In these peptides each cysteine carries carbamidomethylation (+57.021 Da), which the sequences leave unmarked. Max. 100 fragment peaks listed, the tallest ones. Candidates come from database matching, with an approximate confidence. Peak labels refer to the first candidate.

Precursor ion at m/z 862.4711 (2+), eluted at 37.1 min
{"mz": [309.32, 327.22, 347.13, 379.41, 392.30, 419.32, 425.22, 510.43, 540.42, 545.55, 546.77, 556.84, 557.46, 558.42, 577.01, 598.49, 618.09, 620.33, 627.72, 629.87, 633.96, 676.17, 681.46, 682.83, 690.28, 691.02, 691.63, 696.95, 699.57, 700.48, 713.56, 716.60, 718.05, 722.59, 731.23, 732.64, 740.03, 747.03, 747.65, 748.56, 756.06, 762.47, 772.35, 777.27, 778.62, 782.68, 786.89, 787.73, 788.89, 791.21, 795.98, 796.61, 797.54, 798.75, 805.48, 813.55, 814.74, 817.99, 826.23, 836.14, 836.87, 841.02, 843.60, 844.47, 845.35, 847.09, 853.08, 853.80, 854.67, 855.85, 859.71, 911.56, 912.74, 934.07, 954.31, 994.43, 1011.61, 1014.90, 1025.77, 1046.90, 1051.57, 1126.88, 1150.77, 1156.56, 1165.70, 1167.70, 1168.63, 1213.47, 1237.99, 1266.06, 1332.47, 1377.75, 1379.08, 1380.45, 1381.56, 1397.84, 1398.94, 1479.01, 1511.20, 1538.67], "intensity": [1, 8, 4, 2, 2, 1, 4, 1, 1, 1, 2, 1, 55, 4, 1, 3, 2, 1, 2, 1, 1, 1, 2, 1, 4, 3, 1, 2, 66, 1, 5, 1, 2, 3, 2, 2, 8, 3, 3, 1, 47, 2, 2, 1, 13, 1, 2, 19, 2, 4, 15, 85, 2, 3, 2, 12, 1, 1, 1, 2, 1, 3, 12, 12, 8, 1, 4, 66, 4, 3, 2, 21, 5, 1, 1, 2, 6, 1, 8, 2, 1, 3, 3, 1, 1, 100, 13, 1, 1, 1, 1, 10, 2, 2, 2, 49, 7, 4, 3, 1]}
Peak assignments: 1167.70 b11 | 853.80 prec-H2O++ | 699.57 y13++ or b7 | 557.46 y5 | 1397.84 y13 | 756.06 y14++ | 911.56 y8 | 787.73 b15-H2O++ | 1168.63 b11 M+1 | 813.55 b8 | 1377.75 b13 | 740.03 b14++ | 327.22 b3 | 1025.77 y9 | 1398.94 y13 M+1 | 1011.61 b10 | 713.56 y6 | 912.74 y8 M+1 | 558.42 y5 M+1 | 1479.01 b14 | 747.03 y14-H2O++ | 1150.77 b11-NH3 | 598.49 b6 | 805.48 y15++ | 681.46 b7-H2O | 814.74 b8 M+1
What it could be:
- NVLPSSTNPTRPLTLN (confident, 99%)
Elemental formula: C74H126N22O25
Calculated monoisotopic mass: 1722.9264 Da
Mass error: +0.7 ppm
Intensity explained: 66%
Neutral mass: 1722.928 Da
Order not shown by the fragments: P4-S6, P9-T10, P12-L13, L15-N16

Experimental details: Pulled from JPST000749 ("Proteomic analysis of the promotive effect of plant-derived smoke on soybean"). Recorded for this sample: organism: Glycine max (soybean). The digest was prepared with trypsin. Note that the instrument was LTQ Orbitrap. Low-resolution MS/MS; allow 0.5 m/z on fragment masses.